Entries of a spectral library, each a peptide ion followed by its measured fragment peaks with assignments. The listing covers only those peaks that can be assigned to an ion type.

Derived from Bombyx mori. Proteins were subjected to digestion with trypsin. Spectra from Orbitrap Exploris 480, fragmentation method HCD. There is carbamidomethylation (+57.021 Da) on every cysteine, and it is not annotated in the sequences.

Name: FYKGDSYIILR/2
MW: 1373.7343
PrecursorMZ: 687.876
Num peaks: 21
158.093 5 y1-17
175.119 50 y1
186.124 3 int. KG
271.176 4 y2-17
283.145 39 a2
288.204 5 y2
292.167 12 int. YK
301.154 3 int. KGD
311.142 3 b2
401.292 4 y3
514.378 5 y4
524.302 9 y9-17^2
532.810 43 y9^2
614.346 7 y10^2
677.437 7 y5
764.469 26 y6
879.496 15 y7
936.518 100 y8
1047.584 3 y9-17
1064.612 45 y9
1227.676 4 y10
Match confidence: 99%

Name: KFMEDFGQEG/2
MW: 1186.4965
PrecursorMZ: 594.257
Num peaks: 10
187.072 100 y2-18
315.129 12 y3-18
373.135 10 y4-17
407.214 12 b3
536.256 10 b4
633.272 10 b5-18
651.282 37 b5
798.350 22 b6
855.373 19 b7
983.433 16 b8
Match confidence: 99%

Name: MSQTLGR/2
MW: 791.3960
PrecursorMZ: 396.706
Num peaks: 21
84.045 17 imm. Q-17
86.097 100 imm. L/I
101.071 26 imm. Q
104.053 69 imm. M
112.087 4 imm. R-17
158.093 4 y1-17
175.120 12 y1
191.085 15 a2
215.114 4 y2-17
216.098 6 int. SQ
219.080 12 b2
232.140 11 y2
278.665 9 y5-18^2
322.181 3 y6-18^2
345.227 9 y3
446.274 31 y4
556.324 5 y5-18
557.307 10 y5-17
574.335 22 y5
643.356 7 y6-18
661.364 59 y6
Match confidence: 99%

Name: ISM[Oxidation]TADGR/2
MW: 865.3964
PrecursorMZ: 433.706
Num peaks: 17
112.087 19 imm. R-17
158.093 20 y1-17
173.129 13 a2
175.120 100 y1
201.124 7 b2
232.141 18 y2
244.093 6 int. ADG
324.642 5 y6-18^2
329.157 11 y3-18
368.160 7 y7-18^2
424.704 4 prec-18^2
519.252 26 y5
602.288 8 y6-64
666.290 7 y6
689.324 22 y7-64
735.313 5 y7-18
753.324 20 y7
Match confidence: 98%

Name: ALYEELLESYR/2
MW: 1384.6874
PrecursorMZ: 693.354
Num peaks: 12
157.134 96 a2
175.120 39 y1
185.129 44 b2
422.156 23 int. YEE
425.215 39 y3
554.258 49 y4
780.428 67 y6
891.459 15 y7-18
909.471 100 y7
1020.500 16 y8-18
1038.515 99 y8
1201.579 88 y9
Match confidence: 99%